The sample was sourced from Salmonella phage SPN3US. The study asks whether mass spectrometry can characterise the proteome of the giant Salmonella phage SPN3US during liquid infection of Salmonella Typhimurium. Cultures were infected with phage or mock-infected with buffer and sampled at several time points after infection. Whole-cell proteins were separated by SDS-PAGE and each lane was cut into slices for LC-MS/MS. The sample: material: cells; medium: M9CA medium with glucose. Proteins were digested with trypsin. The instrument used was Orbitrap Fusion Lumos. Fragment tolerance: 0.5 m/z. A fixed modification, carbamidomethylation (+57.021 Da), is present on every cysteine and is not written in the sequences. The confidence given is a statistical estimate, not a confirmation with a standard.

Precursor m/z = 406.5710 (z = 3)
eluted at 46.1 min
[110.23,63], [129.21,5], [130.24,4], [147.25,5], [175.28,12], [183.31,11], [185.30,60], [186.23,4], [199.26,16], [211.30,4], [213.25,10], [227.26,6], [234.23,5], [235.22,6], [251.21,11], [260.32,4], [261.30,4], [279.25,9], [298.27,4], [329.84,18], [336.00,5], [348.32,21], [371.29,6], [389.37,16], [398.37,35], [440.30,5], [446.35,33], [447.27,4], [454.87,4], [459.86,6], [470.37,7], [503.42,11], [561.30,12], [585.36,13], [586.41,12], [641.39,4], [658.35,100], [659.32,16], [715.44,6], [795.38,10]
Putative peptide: VIPLHPDGTLR
Probability: 0.99
Lower-ranked matches: nothing close
Modified residues: none
Calculated mass: 1216.6928 Da
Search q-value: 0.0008
Fragment annotation:
- immonium H, 110.23
- y1, 175.28
- a2, 185.30
- b2, 213.25
- y3-H2O, 371.29
- y3, 389.37
- y7^2, 398.37
- y4, 446.35
- y4 iso1, 447.27
- y8^2, 454.87
- y9^2, 503.42
- y5, 561.30
- y6-NH3, 641.39
- y6, 658.35
- y6 iso1, 659.32
- y7, 795.38